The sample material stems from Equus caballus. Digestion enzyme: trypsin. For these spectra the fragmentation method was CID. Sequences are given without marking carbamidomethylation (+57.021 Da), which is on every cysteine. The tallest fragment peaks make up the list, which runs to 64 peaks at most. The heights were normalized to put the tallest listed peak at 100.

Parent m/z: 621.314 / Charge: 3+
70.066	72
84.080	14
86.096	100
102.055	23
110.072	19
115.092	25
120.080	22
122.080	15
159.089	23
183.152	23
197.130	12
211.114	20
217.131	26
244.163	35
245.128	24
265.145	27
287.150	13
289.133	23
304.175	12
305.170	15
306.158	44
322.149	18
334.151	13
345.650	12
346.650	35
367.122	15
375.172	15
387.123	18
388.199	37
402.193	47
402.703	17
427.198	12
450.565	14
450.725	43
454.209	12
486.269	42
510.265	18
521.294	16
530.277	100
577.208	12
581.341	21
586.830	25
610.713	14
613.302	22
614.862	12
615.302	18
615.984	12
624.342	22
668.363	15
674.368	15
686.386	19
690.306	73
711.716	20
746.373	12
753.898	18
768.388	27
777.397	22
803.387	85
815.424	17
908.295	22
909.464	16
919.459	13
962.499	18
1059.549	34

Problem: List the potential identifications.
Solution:
1. FRPCEIPFESLTTHK - 0.99

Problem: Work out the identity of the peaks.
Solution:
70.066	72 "imm. P"
84.080	14 "imm. K-NH3"
86.096	100 "imm. L/I"
102.055	23 "imm. E"
110.072	19 "imm. H"
115.092	25 "?"
120.080	22 "imm. F"
122.080	15 "?"
159.089	23 "?"
183.152	23 "?"
197.130	12 "?"
211.114	20 "?"
217.131	26 "?"
244.163	35 "?"
245.128	24 "internal PF"
265.145	27 "?"
287.150	13 "b2-NH3"
289.133	23 "?"
304.175	12 "b2"
305.170	15 "?"
306.158	44 "?"
322.149	18 "?"
334.151	13 "?"
345.650	12 "b5 2+"
346.650	35 "?"
367.122	15 "?"
375.172	15 "?"
387.123	18 "?"
388.199	37 "?"
402.193	47 "b6 2+"
402.703	17 "?"
427.198	12 "?"
450.565	14 "?"
450.725	43 "b7 2+"
454.209	12 "?"
486.269	42 "y4"
510.265	18 "?"
521.294	16 "?"
530.277	100 "y9 2+"
577.208	12 "?"
581.341	21 "y5-H2O"
586.830	25 "y10 2+"
610.713	14 "?"
613.302	22 "?"
614.862	12 "?"
615.302	18 "precursor-H2O 3+"
615.984	12 "?"
624.342	22 "?"
668.363	15 "y6-H2O"
674.368	15 "?"
686.386	19 "y6"
690.306	73 "b5"
711.716	20 "?"
746.373	12 "?"
753.898	18 "?"
768.388	27 "?"
777.397	22 "?"
803.387	85 "b6"
815.424	17 "y7"
908.295	22 "?"
909.464	16 "?"
919.459	13 "?"
962.499	18 "y8"
1059.549	34 "y9"

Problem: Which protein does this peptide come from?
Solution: Stabilizer of axonemal microtubules 1 (SAXO1, A0A5F5PLW0), residues 230 to 244.

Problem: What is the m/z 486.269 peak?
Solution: Peak m/z 486.269 -> y4: the last 4 residues (TTHK), charge 1+.

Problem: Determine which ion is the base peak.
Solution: m/z 86.096 is identified as imm. L/I, representing the immonium ion of leucine or isoleucine.

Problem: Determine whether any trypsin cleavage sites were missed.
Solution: No missed cleavages.